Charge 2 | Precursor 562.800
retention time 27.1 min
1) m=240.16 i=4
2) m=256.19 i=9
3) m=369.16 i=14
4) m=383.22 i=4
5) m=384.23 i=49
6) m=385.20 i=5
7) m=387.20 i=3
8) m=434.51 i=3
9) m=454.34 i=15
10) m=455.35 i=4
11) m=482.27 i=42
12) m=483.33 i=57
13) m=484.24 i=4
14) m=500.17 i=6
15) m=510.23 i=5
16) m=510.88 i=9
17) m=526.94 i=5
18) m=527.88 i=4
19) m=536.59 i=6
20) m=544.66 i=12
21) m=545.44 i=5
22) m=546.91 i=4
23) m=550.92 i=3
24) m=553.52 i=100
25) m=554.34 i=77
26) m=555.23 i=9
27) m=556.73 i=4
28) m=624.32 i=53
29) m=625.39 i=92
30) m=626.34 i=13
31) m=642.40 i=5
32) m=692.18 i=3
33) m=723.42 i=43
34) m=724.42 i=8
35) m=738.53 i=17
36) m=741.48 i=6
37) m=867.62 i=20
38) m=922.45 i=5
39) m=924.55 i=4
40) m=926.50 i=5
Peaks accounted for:
- 240.16: b2-H2O
- 256.19: y2
- 369.16: b3-H2O
- 384.23: y3
- 385.20: y3 M+1
- 387.20: b3
- 434.51: y8^2
- 482.27: b4-H2O
- 483.33: y4
- 484.24: y4 M+1
- 500.17: b4
- 553.52: p-H2O^2
- 624.32: b6-H2O
- 625.39: y6
- 626.34: y6 M+1
- 642.40: b6
- 723.42: b7-H2O
- 738.53: y7
- 741.48: b7
- 867.62: y8
- 922.45: b9-H2O
Rank 1: EQEIAAVQAR[Label:13C(6)15N(4)] - firm
PTMs: a heavy SILAC label on R10 | Molecular formula: C40[13C]6H79N11[15N]4O17 | Theoretical neutral mass: 1123.5861 Da | Explained intensity: 75% | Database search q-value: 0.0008 | Protein: Ribosome-binding protein 1 (Rrbp1, Q99PL5)

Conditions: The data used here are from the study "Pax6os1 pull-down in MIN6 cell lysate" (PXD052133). Species of origin: Mus musculus. Sample conditions: strain: MIN6; material: cell lysate; treatment: RNA pull-down; bait: Pax6os1 (heavy) mixed with Slc16a1 3' UTR control (light). Enzyme: trypsin. Instrument: Orbitrap Fusion; fragmentation: CID. Fragment masses are of low resolution, good to about 0.5 m/z.